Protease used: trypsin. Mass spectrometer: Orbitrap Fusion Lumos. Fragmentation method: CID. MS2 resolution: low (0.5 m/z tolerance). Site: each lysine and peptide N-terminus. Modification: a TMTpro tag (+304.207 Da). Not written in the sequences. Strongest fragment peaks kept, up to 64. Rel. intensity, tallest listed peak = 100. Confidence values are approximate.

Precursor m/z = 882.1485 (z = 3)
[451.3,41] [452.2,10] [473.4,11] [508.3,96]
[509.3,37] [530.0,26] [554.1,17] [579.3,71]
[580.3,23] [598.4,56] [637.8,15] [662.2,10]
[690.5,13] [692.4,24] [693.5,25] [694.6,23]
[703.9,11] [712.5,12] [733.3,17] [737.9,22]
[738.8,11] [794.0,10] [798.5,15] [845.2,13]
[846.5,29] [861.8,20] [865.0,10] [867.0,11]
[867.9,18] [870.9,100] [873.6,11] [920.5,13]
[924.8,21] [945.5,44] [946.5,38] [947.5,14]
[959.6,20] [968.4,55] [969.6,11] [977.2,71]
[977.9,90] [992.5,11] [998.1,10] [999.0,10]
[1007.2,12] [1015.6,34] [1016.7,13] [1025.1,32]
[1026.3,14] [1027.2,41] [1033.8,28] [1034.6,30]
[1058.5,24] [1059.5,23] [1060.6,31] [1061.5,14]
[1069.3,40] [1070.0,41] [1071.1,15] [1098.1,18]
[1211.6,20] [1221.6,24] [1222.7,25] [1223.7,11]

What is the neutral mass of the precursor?
Evaluating 3 × (m/z − 1.00728) gives 2643.424 Da.

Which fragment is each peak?
451.3 (y1), 508.3 (y2), 579.3 (y3), 692.4 (y4), 992.5 (y7), 712.5 (y12++), 794.0 (y13++), 733.3 (b4), 846.5 (b5), 945.5 (b6), 1058.5 (b7), 1221.6 (b8), 690.5 (b10++), 977.2 (b16++), 1069.3 (b18++), 452.2 (y1 iso1), 509.3 (y2 iso1), 580.3 (y3 iso1)

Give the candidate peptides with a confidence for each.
{"DEIALVLYGTDGTDNALAGK": "confident, 99%"}

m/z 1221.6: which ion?
Ion b8 is the peak at m/z 1221.6: the first 8 residues (DEIALVLY), charge 1+.

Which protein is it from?
X-ray repair cross-complementing protein 5 (Xrcc5, P27641), residues 52 to 71.

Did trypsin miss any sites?
Missed cleavages: none.